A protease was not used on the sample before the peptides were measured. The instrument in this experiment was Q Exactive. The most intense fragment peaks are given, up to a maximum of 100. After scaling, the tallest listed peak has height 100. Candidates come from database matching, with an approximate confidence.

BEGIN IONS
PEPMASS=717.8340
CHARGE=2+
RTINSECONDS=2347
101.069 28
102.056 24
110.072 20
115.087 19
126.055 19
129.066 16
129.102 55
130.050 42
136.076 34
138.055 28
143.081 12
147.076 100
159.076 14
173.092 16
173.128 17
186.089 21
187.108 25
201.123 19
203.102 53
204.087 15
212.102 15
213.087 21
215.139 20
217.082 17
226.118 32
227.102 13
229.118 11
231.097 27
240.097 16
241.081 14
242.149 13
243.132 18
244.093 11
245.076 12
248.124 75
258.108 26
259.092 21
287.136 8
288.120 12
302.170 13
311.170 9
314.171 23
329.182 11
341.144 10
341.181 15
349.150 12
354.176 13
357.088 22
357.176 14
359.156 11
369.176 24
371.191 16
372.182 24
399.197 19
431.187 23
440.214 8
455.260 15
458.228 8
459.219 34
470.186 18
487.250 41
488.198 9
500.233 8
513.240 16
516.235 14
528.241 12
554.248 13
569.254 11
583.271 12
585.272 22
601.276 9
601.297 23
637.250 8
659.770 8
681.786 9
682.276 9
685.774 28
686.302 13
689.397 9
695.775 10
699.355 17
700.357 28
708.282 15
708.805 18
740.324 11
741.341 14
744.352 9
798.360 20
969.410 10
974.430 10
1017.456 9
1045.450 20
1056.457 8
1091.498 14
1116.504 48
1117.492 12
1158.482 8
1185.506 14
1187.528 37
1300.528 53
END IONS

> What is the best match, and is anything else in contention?
  GQYVHTGSSGAAATQ (99%)

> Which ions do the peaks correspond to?
147.076  y(1)+ +Q
248.124  y(2)+ +T
186.089  b(2)+ +GQ
349.150  b(3)+ +Y
585.272  b(5)+ +VH
372.182  b(7)++ +TG
974.430  b(10)+ +SSG
1045.450  b(11)+ +A
1116.504  b(12)+ +A
1187.528  b(13)+ +A
129.066  y(1)-H2O+
130.050  y(1)-NH3+
231.097  y(2)-NH3+
431.187  b(4)-NH3+
287.136  internal-SGAA
101.069  immonium Q
110.072  immonium H
136.076  immonium Y